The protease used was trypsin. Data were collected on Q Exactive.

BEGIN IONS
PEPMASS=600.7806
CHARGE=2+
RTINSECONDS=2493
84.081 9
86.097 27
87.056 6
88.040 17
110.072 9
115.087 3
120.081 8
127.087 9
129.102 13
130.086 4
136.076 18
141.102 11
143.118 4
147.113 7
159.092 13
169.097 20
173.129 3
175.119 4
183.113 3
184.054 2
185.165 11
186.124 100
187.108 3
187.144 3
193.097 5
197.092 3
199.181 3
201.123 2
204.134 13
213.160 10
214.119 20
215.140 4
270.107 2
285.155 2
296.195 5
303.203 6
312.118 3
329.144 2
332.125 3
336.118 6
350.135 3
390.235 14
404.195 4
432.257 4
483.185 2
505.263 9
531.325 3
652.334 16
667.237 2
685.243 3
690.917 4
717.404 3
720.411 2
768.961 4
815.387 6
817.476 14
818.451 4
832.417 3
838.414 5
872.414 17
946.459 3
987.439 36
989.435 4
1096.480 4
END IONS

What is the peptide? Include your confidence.
1) NVDGYFDSVGK	confident

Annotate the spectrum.
immonium K-NH3 at 84.081, a1 at 87.056, immonium D at 88.040, immonium F at 120.081, y1-H2O at 129.102, y1-NH3 at 130.086, immonium Y at 136.076, y1 at 147.113, a2 at 186.124, y2-NH3 at 187.108, b2-NH3 at 197.092, y2 at 204.134, b2 at 214.119, y3 at 303.203, b3-NH3 at 312.118, b3 at 329.144, internal FDS-H2O at 332.125, internal DGY at 336.118, internal FDS at 350.135, y4 at 390.235, internal DGYF at 483.185, y5 at 505.263, y6 at 652.334, y7 at 815.387, y8 at 872.414, y9 at 987.439

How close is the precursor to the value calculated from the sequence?
Referenced to the computed m/z of 600.7802, the error is +0.6 ppm.

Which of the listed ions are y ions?
y1, y2, y3, y4, y5, y6, y7, y8 and y9.

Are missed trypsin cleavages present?
No.

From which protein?
Altered inheritance of mitochondria protein 36, mitochondrial (AIM36, Q5ALN1), residues 259 to 269.